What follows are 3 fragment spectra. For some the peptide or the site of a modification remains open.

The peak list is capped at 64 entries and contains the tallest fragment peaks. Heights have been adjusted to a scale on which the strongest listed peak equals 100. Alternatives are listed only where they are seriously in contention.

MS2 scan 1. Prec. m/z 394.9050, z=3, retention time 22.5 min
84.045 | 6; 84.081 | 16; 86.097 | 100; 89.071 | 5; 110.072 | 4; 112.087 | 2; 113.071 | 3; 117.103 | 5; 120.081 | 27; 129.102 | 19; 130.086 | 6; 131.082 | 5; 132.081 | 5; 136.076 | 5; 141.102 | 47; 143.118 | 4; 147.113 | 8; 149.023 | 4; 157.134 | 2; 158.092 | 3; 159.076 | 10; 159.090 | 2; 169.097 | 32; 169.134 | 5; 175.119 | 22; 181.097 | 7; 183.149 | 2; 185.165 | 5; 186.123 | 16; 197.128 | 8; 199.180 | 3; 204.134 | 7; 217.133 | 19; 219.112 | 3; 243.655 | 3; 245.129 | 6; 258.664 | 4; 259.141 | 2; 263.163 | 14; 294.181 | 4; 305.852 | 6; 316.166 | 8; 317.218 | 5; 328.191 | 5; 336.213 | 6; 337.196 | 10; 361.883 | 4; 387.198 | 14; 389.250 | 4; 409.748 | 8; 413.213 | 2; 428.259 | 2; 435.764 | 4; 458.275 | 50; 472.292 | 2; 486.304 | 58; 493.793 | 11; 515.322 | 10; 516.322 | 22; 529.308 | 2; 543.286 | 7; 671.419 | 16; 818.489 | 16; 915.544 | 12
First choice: VPAPFK[Carbamidomethyl]PITR
Reliability: 90%
Modifications: carbamidomethylation on K6 | Calculated mass: 1181.6921 Da | Precursor mass error: +0.9 ppm | Source protein: Large ribosomal subunit protein uL16m (MRPL16, Q9NX20) | Taxon: Homo sapiens | Residues the ladder does not order: I8-T9
Assigned peaks: 86.097 = imm. L/I, 112.087 = imm. R-NH3, 120.081 = imm. F, 141.102 = int(PA-CO), 158.092 = y1-NH3, 169.097 = int(PA), 169.134 = a2, 175.119 = y1, 186.123 = y3-H2O(2+), 197.128 = b2, 217.133 = int(PF-CO), 243.655 = y4(2+), 245.129 = int(PF), 259.141 = y2-NH3, 305.852 = y7(3+), 316.166 = int(APF), 336.213 = y5(2+), 361.883 = y9(3+), 389.250 = y3, 409.748 = y6(2+), 458.275 = y7(2+), 486.304 = y4, 493.793 = y8(2+), 671.419 = y5, 818.489 = y6, 915.544 = y7

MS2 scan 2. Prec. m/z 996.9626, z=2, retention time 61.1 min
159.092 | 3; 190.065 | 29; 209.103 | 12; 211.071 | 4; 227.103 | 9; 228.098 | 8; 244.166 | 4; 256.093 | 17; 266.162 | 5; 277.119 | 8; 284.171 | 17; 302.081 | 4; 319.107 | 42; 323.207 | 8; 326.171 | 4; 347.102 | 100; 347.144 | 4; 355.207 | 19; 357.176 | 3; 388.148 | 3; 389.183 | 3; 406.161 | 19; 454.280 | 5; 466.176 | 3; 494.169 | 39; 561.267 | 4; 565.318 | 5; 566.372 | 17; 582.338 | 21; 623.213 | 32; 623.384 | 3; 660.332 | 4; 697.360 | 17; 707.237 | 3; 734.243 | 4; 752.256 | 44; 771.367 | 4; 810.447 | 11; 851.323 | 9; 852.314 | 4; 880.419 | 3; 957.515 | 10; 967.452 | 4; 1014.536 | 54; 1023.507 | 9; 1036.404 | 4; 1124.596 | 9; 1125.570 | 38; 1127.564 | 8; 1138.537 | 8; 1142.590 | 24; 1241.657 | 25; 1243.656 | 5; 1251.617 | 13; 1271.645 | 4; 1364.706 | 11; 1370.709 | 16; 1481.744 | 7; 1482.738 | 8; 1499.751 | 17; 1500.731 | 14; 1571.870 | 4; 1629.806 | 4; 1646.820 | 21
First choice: [Carbamidomethyl]-C[Carbamidomethyl]EFEEVQGFLDQVAHK
Reliability: 90%
Modifications: carbamidomethylation on the N-terminus and carbamidomethylation on C1 | Calculated mass: 1991.9047 Da | Precursor mass error: +3.0 ppm | Source protein: Large ribosomal subunit protein uL16m (MRPL16, Q9NX20) | Taxon: Homo sapiens | Residues the ladder does not order: C1-E2, H15-K16
Assigned peaks: 190.065 = a1, 209.103 = int(AH), 266.162 = y2-H2O, 277.119 = int(EF), 284.171 = y2, 319.107 = a2, 347.102 = b2, 355.207 = y3, 357.176 = int(EVQ), 388.148 = int(EFE-H2O), 406.161 = int(EFE), 454.280 = y4, 466.176 = a3, 494.169 = b3, 582.338 = y5, 623.213 = b4, 697.360 = y6, 734.243 = b5-H2O, 752.256 = b5, 810.447 = y7, 851.323 = b6, 957.515 = y8, 1014.536 = y9, 1036.404 = b8, 1125.570 = y10-NH3, 1142.590 = y10, 1241.657 = y11, 1370.709 = y12, 1481.744 = y13-H2O, 1482.738 = y13-H2O M+1, 1499.751 = y13, 1646.820 = y14

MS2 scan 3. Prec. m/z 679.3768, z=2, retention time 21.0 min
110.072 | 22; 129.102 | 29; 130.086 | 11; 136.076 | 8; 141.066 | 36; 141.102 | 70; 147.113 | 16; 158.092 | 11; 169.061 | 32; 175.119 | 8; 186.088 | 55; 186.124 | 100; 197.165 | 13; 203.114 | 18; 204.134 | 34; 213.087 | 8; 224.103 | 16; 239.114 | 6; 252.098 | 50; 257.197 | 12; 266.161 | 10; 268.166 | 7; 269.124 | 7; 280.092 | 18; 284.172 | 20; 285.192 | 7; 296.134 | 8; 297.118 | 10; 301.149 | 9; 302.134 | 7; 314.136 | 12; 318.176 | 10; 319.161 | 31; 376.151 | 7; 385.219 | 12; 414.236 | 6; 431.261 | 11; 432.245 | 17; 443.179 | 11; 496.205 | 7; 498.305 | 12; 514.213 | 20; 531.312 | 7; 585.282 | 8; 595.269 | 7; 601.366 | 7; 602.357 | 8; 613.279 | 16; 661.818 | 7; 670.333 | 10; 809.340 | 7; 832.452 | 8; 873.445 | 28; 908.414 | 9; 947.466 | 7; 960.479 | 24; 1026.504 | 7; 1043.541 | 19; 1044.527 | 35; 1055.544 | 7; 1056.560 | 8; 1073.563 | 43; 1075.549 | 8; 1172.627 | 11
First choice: K[Carbamidomethyl]VLSPYDLTHK
Reliability: 60%
Competing matches: [Carbamidomethyl]-KVLSPYDLTHK 30%
These differ only in where the modification sits.
Source protein: Large ribosomal subunit protein uL16m (MRPL16, Q9NX20) | Taxon: Homo sapiens
Assigned peaks, taking the likeliest candidate: 110.072 = imm. H, 129.102 = y1-H2O, 130.086 = y1-NH3, 136.076 = imm. Y, 147.113 = y1, 257.197 = a2, 266.161 = y2-H2O, 268.166 = b2-NH3, 284.172 = y2, 285.192 = b2, 376.151 = int(PYD), 385.219 = y3, 498.305 = y4, 873.445 = y7, 960.479 = y8, 1055.544 = y9-H2O, 1073.563 = y9, 1172.627 = y10

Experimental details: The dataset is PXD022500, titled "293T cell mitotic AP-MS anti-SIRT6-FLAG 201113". Sample origin: Homo sapiens. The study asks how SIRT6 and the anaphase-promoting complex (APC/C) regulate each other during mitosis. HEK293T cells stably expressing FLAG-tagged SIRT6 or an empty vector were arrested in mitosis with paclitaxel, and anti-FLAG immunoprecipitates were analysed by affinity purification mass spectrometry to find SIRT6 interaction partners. Conditions of this sample: strain: HEK293T; material: cells; treatment: paclitaxel (mitotic arrest); time: mitosis; medium: DMEM with 10% fetal bovine serum; extract: anti-FLAG immunoprecipitation, in-gel digest. The digest was prepared with trypsin. The mass spectrometer used was Q Exactive HF, with HCD as the fragmentation method.